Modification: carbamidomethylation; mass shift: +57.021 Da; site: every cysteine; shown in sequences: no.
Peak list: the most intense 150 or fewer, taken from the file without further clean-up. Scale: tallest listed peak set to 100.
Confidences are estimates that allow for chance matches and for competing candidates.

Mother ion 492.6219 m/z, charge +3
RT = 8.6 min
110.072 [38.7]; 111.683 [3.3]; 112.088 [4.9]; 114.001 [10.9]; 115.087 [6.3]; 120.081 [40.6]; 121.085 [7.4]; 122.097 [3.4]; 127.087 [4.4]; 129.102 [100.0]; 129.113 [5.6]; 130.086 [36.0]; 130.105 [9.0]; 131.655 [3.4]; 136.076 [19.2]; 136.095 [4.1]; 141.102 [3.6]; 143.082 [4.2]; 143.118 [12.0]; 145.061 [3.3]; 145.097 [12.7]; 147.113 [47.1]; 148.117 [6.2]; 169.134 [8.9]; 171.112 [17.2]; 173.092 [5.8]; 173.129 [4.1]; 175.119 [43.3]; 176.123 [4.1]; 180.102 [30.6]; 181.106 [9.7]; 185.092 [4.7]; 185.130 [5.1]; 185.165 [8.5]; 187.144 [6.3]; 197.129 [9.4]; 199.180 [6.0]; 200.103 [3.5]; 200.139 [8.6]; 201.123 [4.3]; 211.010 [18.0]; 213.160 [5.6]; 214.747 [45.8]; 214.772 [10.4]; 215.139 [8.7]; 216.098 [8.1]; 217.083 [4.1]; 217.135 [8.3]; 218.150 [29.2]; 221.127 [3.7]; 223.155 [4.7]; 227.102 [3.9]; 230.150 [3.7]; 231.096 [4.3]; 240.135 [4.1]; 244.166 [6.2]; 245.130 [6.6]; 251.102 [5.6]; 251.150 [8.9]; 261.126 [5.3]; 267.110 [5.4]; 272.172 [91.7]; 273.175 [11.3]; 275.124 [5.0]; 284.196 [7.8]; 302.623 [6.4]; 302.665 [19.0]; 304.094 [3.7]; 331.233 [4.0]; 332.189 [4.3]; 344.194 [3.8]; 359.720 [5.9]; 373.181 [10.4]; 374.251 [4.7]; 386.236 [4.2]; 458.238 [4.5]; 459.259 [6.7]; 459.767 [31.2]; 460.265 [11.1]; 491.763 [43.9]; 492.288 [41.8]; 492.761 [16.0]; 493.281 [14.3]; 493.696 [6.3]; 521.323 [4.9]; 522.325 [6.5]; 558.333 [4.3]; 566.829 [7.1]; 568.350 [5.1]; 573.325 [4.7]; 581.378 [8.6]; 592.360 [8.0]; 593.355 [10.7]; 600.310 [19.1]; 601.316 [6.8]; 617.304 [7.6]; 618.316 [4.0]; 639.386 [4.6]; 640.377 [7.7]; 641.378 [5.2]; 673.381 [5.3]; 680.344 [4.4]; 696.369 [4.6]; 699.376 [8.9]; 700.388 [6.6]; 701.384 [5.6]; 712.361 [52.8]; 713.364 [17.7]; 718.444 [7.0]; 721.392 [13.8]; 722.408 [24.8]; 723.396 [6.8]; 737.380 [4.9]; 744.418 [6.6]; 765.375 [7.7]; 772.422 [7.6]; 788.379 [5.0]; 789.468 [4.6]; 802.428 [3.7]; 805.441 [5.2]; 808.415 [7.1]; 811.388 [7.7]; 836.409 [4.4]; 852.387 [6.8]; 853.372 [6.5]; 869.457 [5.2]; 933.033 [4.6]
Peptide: KTNPFVAHHLLAK (confident, 99%)
Modifications: none | Chemical formula: C69H110N20O16 | Calculated monoisotopic mass: 1474.8409 Da | Error: +2.0 ppm | Intensity explained: 26% | Protein: Small ribosomal subunit protein uS19c (rps19, B3TN90) | Observed mass: 1474.844 Da
Fragment matches:
- Imm-H, 110.072
- Imm-F, 120.081
- Imm-F isotope, 121.085
- y1-H2O, 129.102
- y1-NH3, 130.086
- y1-H2O isotope, 130.105
- y1, 147.113
- y1 isotope, 148.117
- y2-H2O, 200.139
- y2-NH3, 201.123
- y2, 218.150
- b4^2+, 221.127
- b2, 230.150
- y3, 331.233
- b3, 344.194
- y6^2+, 359.720
- y10^2+, 566.829
- b10^2+, 573.325
- y5, 581.378
- y6, 718.444
- y7, 789.468

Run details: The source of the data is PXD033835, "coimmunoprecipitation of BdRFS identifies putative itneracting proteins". The sample was taken from Brachypodium distachyon. The study looks for proteins that interact with the Brachypodium distachyon Regulator of Stress and Flowering protein (BdRFS) in healthy leaf tissue. An N-terminally His-SUMO-tagged BdRFS, truncated by its first 45 residues to make it soluble, was used as bait for co-immunoprecipitation, and the eluted proteins were identified by LC-MS/MS. Conditions of this sample: material: leaf; health: healthy; extract: co-immunoprecipitation eluate, in-gel trypsin digest. Digest: trypsin. Mass spectrometer: Q Exactive HF. Fragmentation method: HCD.